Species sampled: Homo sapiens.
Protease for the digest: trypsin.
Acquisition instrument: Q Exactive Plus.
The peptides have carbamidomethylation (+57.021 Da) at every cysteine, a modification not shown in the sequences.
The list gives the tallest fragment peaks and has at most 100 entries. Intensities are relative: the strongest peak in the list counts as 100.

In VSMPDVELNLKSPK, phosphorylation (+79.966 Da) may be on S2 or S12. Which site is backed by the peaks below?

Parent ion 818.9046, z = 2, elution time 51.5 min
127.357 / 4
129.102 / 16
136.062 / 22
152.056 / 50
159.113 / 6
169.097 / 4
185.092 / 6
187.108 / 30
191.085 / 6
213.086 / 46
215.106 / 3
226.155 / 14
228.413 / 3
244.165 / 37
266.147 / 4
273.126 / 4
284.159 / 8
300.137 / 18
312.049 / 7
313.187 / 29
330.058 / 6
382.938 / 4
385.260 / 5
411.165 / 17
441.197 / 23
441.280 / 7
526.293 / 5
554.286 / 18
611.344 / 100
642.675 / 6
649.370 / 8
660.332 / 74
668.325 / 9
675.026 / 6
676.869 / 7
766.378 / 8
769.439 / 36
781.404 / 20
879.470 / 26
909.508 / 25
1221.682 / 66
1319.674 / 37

The evidence from b2 at 187.108, y11++ at 660.332 and y11 at 1319.674 fits S12 and not S2. The modification resides on S12; written in full, VSMPDVELNLKS(+79.97)PK.

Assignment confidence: 0.99
Fragment ions:
mz,ion
244.165,y2
411.165,y3
766.378,y6
879.470,y7
554.286,y9++
1319.674,y11
660.332,y11++
187.108,b2
129.102,y1-H2O
226.155,y2-H2O
313.187,y3-H3PO4
441.280,y4-H3PO4
1221.682,y11-H3PO4
611.344,y11-H3PO4++
676.869,y12-H3PO4++
169.097,b2-H2O
300.137,b3-H2O
159.113,a2
185.092,int. PD-CO
213.086,int. PD
441.197,int. PDVE
668.325,int. PDVELN